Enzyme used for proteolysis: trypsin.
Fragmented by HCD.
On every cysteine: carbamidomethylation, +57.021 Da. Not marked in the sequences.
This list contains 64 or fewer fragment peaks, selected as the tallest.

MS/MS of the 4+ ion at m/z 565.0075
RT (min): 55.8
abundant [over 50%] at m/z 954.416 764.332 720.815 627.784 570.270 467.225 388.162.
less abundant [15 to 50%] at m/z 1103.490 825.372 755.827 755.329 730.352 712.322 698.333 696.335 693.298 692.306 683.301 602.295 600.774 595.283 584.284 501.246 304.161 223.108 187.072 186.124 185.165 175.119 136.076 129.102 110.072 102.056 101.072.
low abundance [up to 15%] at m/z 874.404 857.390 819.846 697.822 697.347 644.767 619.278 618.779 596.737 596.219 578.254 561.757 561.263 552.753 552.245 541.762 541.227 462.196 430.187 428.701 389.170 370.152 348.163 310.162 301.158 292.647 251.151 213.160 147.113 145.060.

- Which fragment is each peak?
  y1 = 175.119, y2 = 304.161, y3 = 467.225, y4 = 595.283, y5 = 696.335, y6 = 825.372, y7 = 954.416, y8++ = 541.762, y9++ = 570.270, y10++ = 627.784, y11++ = 692.306, y12++ = 720.815, y13++ = 764.332, b3 = 388.162, b4 = 501.246, b5 = 602.295, b6 = 730.352, b8 = 874.404, y4-NH3 = 578.254, y9-H2O++ = 561.263, y9-NH3++ = 561.757, y10-H2O++ = 618.779, y11-H2O++ = 683.301, y13-H2O++ = 755.329, y14-NH3++ = 819.846, b3-H2O = 370.152, b5-H2O = 584.284, b5-H2O++ = 292.647, b8-H2O++ = 428.701, a2 = 223.108, int. SG = 145.060, int. GK = 186.124, int. GE = 187.072, int. HI = 251.151, imm Q = 101.072, imm E = 102.056, imm H = 110.072, imm Y = 136.076, y10-H2O++ M+1 = 619.278, y13-H2O++ M+1 = 755.827

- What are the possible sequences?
  SYHITQSGEN[Deamidated]GKEETQYER (very strong)

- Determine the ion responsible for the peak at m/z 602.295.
  Ion: b5. m/z: 602.295. Corresponds to the first 5 residues (SYHIT), charge 1+.

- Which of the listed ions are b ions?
  b3, b4, b5, b6 and b8.